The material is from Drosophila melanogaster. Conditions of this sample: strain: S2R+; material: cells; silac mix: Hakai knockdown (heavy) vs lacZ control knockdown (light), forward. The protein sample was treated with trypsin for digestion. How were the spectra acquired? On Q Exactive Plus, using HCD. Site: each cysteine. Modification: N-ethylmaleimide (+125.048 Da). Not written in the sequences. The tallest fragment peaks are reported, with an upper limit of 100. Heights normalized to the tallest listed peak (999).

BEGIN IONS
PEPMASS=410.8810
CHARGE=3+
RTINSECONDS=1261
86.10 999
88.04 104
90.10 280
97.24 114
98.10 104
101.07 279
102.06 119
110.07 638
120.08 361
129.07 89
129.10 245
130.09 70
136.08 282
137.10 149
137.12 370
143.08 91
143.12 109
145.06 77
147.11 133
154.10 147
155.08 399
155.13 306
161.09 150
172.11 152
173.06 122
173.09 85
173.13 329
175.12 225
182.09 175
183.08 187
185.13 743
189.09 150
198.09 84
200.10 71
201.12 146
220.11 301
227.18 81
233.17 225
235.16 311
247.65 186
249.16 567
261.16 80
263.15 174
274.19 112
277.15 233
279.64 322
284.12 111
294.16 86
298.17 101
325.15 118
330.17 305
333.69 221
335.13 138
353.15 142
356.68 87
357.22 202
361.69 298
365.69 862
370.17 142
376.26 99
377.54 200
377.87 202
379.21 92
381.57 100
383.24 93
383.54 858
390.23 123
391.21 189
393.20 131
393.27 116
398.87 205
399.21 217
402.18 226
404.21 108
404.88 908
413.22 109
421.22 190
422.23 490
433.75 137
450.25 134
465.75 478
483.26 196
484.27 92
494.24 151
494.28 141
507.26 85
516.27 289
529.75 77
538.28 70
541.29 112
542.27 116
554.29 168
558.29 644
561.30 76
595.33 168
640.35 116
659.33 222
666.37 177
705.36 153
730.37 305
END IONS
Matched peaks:
m/z 175.12: y1+ +R
m/z 274.19: y2+ +V
m/z 421.22: y3+ +M[+15.9949]
m/z 558.29: y4+ +H
m/z 279.64: y4++
m/z 659.33: y5+ +T
m/z 330.17: y5++
m/z 730.37: y6+ +A
m/z 365.69: y6++
m/z 422.23: y7++ +I
m/z 465.75: y8++ +S
m/z 516.27: y9++ +T
m/z 200.10: b2+ +QA
m/z 357.22: y3-CH4SO+
m/z 494.28: y4-CH4SO+
m/z 247.65: y4-CH4SO++
m/z 595.33: y5-CH4SO+
m/z 298.17: y5-CH4SO++
m/z 666.37: y6-CH4SO+
m/z 333.69: y6-CH4SO++
m/z 356.68: y6-H2O++
m/z 390.23: y7-CH4SO++
m/z 413.22: y7-H2O++
m/z 433.75: y8-CH4SO++
m/z 484.27: y9-CH4SO++
m/z 507.26: y9-H2O++
m/z 182.09: b2-H2O+
m/z 183.08: b2-NH3+
m/z 284.12: b3-NH3+
m/z 370.17: b4-H2O+
m/z 483.26: b5-H2O+
m/z 554.29: b6-H2O+
m/z 101.07: a1+
m/z 172.11: a2+
m/z 404.88: prec-H2O+++
m/z 86.10: immonium L/I
m/z 110.07: immonium H
Sequences that fit:
1. QATSIATHM[+15.9949]VR (confidence 99%)
Calculated monoisotopic mass: 1229.6187 Da
Bond coverage: 9 of 10
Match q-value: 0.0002